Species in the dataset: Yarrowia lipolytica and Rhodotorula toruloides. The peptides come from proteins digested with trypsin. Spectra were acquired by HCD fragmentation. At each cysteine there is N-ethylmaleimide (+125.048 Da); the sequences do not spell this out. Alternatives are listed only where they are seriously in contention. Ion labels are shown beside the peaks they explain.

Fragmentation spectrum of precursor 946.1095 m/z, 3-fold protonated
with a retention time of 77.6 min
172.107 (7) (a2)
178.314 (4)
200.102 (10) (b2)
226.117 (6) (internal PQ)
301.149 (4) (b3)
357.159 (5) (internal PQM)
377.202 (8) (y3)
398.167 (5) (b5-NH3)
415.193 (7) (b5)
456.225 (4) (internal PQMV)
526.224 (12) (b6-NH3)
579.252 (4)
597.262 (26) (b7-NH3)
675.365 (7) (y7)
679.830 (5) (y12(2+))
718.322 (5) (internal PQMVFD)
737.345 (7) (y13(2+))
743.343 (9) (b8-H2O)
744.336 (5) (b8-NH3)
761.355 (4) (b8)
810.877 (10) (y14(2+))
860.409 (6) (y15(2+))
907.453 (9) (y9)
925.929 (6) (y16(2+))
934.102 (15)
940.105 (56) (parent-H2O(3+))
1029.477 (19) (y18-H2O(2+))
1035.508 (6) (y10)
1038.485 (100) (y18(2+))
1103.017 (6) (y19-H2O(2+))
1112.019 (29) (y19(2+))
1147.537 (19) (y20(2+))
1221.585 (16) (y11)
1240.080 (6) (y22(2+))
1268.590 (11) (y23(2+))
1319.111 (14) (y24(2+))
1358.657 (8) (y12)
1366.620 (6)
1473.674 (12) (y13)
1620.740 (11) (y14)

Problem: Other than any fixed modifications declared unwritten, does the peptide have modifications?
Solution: Negative.

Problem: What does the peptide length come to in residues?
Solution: Residues: 26.

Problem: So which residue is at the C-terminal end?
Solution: Lysine (K).

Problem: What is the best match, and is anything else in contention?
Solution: QATGGQAFPQMVFDHWQTMGGAITEK, 0.99

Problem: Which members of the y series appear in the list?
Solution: y3, y7, y9, y10, y11, y12, y13, y14, y15, y16, y18, y19, y20, y22, y23 and y24.

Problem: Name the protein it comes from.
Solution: Elongation factor 2 (AAT19DRAFT_14093, A0A2T0AAN7, Rhodotorula toruloides), residues 830 to 855; number of other genes with the same peptide: 4.